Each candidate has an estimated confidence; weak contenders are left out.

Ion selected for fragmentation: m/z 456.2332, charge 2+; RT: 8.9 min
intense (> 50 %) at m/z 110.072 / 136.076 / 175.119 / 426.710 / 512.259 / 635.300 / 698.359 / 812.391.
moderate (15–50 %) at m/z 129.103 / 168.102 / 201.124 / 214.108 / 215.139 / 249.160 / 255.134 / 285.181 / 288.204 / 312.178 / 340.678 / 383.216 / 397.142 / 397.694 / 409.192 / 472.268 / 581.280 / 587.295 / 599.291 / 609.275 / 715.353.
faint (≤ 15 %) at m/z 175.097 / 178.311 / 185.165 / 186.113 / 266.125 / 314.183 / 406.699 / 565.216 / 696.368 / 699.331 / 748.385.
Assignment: no confident match

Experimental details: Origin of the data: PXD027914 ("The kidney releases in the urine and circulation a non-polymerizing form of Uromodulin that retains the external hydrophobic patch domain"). In terms of species, the sample is from Homo sapiens. Recorded for this sample: method: Orbitrap Fusion Lumos, trypsin digest, EThcD. The protein sample was treated with trypsin for digestion. Fragmentation was carried out by HCD.